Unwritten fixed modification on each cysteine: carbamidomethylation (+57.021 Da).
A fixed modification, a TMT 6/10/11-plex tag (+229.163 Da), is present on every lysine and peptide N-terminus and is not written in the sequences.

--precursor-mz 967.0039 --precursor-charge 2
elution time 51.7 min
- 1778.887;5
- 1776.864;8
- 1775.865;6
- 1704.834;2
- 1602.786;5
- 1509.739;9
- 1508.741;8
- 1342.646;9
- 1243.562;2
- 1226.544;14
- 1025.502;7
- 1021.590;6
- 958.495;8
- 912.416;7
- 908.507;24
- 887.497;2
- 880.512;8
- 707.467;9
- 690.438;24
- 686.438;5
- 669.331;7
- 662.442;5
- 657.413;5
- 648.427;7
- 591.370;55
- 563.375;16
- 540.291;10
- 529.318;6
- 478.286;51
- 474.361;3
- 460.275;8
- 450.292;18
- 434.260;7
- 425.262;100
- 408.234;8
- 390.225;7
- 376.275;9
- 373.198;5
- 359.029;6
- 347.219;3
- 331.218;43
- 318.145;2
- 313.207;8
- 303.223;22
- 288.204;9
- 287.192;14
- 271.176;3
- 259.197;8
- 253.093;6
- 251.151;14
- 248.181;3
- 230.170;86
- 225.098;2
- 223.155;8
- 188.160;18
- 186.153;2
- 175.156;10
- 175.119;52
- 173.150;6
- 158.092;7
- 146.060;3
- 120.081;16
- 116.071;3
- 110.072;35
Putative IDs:
1) TFLVW[Dioxidation]INEEDHLR [highly likely]
Modifications: dioxidation on W5 | Chemical formula: C85[13C]4H134N21[15N]O26 | Theoretical neutral mass: 1931.9944 Da | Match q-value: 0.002 | Neutral mass: 1931.993 Da | Order taken from the database: N7-E8
Marked peaks: imm. H = 110.072; imm. F = 120.081; y1-NH3 = 158.092; y1 = 175.119; internal-HL-CO = 223.155; internal-DH-CO = 225.098; tag ion = 230.170; internal-HL = 251.151; internal-DH = 253.093; y2-NH3 = 271.176; y2 = 288.204; a1 = 303.223; internal-VW[Dioxidation] = 318.145; b1 = 331.218; y3-NH3 = 408.234; y3 = 425.262; a2 = 450.292; b2-H2O = 460.275; b2 = 478.286; y4 = 540.291; a3 = 563.375; b3 = 591.370; a4 = 662.442; y5 = 669.331; b4 = 690.438; a5 = 880.512; b5 = 908.507; y7 = 912.416; parent-NH3(2+) = 958.495; b6 = 1021.590; y8 = 1025.502; y9-NH3 = 1226.544; y9 = 1243.562; y10 = 1342.646; b10 = 1508.741; b10 13C = 1509.739; y12 = 1602.786

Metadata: The sample was obtained from Mus musculus. Conditions of this sample: strain: C57BL/6 background; material: tibialis anterior muscle; health: mixed: healthy and Duchenne muscular dystrophy models; multiplexed genotypes: wild type, mdx, mdx52 (3 mice each); fraction: IEF fraction 63. The peptides come from proteins digested with trypsin. The mass spectrometer used was Q Exactive, with HCD as the fragmentation method.